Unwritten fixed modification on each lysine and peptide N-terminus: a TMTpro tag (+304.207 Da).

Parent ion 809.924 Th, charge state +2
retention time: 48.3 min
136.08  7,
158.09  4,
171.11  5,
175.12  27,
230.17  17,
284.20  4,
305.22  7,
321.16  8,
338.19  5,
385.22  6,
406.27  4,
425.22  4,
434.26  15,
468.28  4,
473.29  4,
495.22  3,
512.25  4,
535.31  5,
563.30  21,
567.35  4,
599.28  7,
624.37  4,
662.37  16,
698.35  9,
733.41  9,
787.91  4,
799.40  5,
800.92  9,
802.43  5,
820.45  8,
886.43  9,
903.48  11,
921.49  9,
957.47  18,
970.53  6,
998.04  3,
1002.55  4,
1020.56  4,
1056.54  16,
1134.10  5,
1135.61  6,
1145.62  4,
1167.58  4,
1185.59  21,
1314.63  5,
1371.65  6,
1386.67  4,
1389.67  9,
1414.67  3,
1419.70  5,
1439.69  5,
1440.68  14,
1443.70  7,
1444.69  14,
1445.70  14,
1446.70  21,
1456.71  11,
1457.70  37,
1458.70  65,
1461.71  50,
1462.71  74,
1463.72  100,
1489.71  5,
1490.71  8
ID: EEVASTVSSSYR
Reliability: high, 99%
Mods: only the fixed ones
Calculated monoisotopic mass: 1617.8171 Da
Explained intensity: 34%
Cleavages seen: 11 of 11
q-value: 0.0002
Residues whose order the peaks leave open: none
Fragment matches:
- 136.08: Y immonium
- 158.09: y1-NH3
- 175.12: y1
- 305.22: tag ion
- 321.16: y2-NH3
- 338.19: y2
- 406.27: a1
- 425.22: y3
- 434.26: b1
- 495.22: y4-NH3
- 512.25: y4
- 535.31: a2
- 563.30: b2
- 599.28: y5
- 662.37: b3
- 698.35: y6
- 733.41: b4
- 799.40: y7
- 800.92: precursor-H2O 2+
- 802.43: b5-H2O
- 820.45: b5
- 886.43: y8
- 903.48: b6-H2O
- 921.49: b6
- 957.47: y9
- 1002.55: b7-H2O
- 1020.56: b7
- 1056.54: y10
- 1167.58: y11-H2O
- 1185.59: y11

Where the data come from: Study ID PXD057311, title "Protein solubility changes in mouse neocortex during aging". The material is from Mus musculus. Neocortex tissue fractions run on short gels, in-gel trypsin digestion, TMT 18-plex labelling, pooling, basic pH reverse phase fractionation, nano C18 LC-MS/MS (90 min gradient) in data-dependent HCD mode on an Orbitrap. The sample: run type: fraction series; material: neocortex; fraction: basic pH fraction 42. Proteolysis: trypsin. The measurements used Orbitrap Exploris 480 as the mass spectrometer and HCD for fragmentation.